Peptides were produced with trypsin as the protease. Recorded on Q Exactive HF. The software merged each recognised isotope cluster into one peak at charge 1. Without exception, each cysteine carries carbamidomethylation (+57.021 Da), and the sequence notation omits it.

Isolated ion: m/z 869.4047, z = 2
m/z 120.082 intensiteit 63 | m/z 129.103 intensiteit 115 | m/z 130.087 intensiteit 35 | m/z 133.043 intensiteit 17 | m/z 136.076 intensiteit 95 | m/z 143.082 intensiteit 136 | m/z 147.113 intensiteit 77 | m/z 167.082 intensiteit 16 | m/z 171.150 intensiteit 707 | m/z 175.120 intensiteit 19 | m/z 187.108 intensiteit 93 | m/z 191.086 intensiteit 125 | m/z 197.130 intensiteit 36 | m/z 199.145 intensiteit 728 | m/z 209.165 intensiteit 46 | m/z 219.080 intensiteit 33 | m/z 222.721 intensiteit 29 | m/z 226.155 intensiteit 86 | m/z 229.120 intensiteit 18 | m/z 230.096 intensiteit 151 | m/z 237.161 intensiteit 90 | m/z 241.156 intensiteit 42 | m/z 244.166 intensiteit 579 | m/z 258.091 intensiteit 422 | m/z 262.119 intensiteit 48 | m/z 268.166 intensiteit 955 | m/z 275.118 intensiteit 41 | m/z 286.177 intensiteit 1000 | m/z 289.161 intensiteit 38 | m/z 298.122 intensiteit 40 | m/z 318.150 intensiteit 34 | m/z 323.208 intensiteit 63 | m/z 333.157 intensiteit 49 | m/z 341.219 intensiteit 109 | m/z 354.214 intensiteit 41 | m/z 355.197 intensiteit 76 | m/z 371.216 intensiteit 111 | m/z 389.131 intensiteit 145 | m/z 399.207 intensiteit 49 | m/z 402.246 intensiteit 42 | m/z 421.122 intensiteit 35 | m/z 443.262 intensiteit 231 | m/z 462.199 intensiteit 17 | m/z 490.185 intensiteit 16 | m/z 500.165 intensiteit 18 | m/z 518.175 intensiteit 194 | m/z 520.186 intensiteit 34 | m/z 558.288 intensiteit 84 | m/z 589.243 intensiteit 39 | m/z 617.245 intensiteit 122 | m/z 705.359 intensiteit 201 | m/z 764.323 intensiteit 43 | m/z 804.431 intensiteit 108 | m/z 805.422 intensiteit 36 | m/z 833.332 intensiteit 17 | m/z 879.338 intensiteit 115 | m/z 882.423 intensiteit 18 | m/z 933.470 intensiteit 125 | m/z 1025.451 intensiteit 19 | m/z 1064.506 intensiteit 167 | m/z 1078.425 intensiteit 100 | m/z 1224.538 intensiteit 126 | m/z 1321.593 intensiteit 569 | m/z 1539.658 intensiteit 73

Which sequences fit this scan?
VVSMPCMEVFDAQPK 0.99

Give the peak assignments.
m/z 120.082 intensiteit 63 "imm. F" | m/z 129.103 intensiteit 115 "y1-H2O" | m/z 130.087 intensiteit 35 "y1-NH3" | m/z 133.043 intensiteit 17 "imm. C(cam)" | m/z 136.076 intensiteit 95 "none" | m/z 143.082 intensiteit 136 "none" | m/z 147.113 intensiteit 77 "y1" | m/z 167.082 intensiteit 16 "none" | m/z 171.150 intensiteit 707 "a2" | m/z 175.120 intensiteit 19 "none" | m/z 187.108 intensiteit 93 "internal VS" | m/z 191.086 intensiteit 125 "internal SM-CO" | m/z 197.130 intensiteit 36 "none" | m/z 199.145 intensiteit 728 "b2" | m/z 209.165 intensiteit 46 "none" | m/z 219.080 intensiteit 33 "internal SM" | m/z 222.721 intensiteit 29 "none" | m/z 226.155 intensiteit 86 "y2-H2O" | m/z 229.120 intensiteit 18 "internal EV" | m/z 230.096 intensiteit 151 "internal PC-CO" | m/z 237.161 intensiteit 90 "none" | m/z 241.156 intensiteit 42 "none" | m/z 244.166 intensiteit 579 "y2" | m/z 258.091 intensiteit 422 "internal PC" | m/z 262.119 intensiteit 48 "none" | m/z 268.166 intensiteit 955 "b3-H2O" | m/z 275.118 intensiteit 41 "none" | m/z 286.177 intensiteit 1000 "b3" | m/z 289.161 intensiteit 38 "none" | m/z 298.122 intensiteit 40 "none" | m/z 318.150 intensiteit 34 "internal VSM" | m/z 323.208 intensiteit 63 "none" | m/z 333.157 intensiteit 49 "none" | m/z 341.219 intensiteit 109 "none" | m/z 354.214 intensiteit 41 "y3-H2O" | m/z 355.197 intensiteit 76 "y3-NH3" | m/z 371.216 intensiteit 111 "none" | m/z 389.131 intensiteit 145 "internal MPC" | m/z 399.207 intensiteit 49 "b4-H2O" | m/z 402.246 intensiteit 42 "none" | m/z 421.122 intensiteit 35 "internal CME" | m/z 443.262 intensiteit 231 "y4" | m/z 462.199 intensiteit 17 "internal FDAQ" | m/z 490.185 intensiteit 16 "none" | m/z 500.165 intensiteit 18 "none" | m/z 518.175 intensiteit 194 "internal PCME" | m/z 520.186 intensiteit 34 "none" | m/z 558.288 intensiteit 84 "y5" | m/z 589.243 intensiteit 39 "none" | m/z 617.245 intensiteit 122 "internal PCMEV" | m/z 705.359 intensiteit 201 "y6" | m/z 764.323 intensiteit 43 "none" | m/z 804.431 intensiteit 108 "y7" | m/z 805.422 intensiteit 36 "none" | m/z 833.332 intensiteit 17 "none" | m/z 879.338 intensiteit 115 "none" | m/z 882.423 intensiteit 18 "none" | m/z 933.470 intensiteit 125 "y8" | m/z 1025.451 intensiteit 19 "none" | m/z 1064.506 intensiteit 167 "y9" | m/z 1078.425 intensiteit 100 "none" | m/z 1224.538 intensiteit 126 "y10" | m/z 1321.593 intensiteit 569 "y11" | m/z 1539.658 intensiteit 73 "y13"